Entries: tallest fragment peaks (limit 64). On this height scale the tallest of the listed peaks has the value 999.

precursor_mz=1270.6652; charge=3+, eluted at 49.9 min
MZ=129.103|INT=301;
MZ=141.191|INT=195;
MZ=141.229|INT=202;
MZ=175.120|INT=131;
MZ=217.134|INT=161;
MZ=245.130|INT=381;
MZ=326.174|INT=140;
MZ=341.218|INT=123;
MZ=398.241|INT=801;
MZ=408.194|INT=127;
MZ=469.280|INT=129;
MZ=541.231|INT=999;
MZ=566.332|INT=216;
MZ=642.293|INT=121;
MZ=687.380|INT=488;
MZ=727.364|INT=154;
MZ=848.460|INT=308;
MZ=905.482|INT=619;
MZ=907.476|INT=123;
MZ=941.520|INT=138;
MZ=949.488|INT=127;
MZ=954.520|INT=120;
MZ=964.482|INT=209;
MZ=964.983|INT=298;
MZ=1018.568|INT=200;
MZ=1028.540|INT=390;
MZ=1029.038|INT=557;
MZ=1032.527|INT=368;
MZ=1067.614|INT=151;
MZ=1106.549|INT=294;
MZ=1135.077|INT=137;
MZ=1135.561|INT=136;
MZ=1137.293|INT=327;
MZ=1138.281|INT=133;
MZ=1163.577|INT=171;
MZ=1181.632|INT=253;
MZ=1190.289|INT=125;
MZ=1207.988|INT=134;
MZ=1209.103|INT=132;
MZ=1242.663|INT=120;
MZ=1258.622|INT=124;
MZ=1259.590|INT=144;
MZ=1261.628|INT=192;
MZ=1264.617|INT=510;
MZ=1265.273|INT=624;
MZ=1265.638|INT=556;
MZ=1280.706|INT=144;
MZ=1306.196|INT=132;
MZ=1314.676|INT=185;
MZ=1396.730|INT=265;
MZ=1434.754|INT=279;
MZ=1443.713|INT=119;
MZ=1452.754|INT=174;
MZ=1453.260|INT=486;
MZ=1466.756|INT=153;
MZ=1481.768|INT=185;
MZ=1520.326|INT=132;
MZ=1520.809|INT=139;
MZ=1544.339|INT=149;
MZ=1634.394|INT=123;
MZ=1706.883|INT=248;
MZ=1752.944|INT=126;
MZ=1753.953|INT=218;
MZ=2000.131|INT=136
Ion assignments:
398.241  y4+
469.280  y5+ +A
848.460  y9+
905.482  y10+ +G
1018.568  y11+ +I
1181.632  y12+ +Y
1280.706  y13+ +V
1752.944  y17+
1242.663  y23++
1520.326  y28++
1634.394  y30++ +VE
642.293  b6+
1135.561  b20++
1209.103  b21++ +F
1265.638  b22++ +I
1396.730  b24++ +VY
1453.260  b25++ +I
1481.768  b26++ +G
1706.883  b31++
129.103  y1-H2O+
1753.953  y32-H2O++
Interpretation: MGPEQVEEVAKKM(+15.99)VEEVKPDFIVYIGPNPAAPGPK
Assignment confidence: highly likely
Modified residues: oxidation on M13
Molecular formula: C172H273N41O52S2
Theoretical neutral mass: 3808.9420 Da
Precursor error: +8.3 ppm
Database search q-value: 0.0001
Protein match: F420-dependent methylenetetrahydromethanopterin dehydrogenase (mtd, A6VJ05)
Protein positions: 43-77
Protein's organism: Methanococcus maripaludis
Measured neutral mass: 3808.974 Da
Order taken from the database: M1-Q5, E8-K12, M13-K18, P19-D20, P27-A30, P32-K35

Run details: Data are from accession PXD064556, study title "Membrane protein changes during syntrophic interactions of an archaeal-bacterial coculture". The study's record names Nitratidesulfovibrio vulgaris str. Hildenborough and Methanococcus maripaludis S2. Recorded for this sample: treatment: monoculture; material: whole cells; medium: CCMA medium, anaerobic, 37 °C; time: stationary phase. Digestion enzyme: trypsin. MS instrument: Orbitrap Exploris 480 | fragmentation: HCD.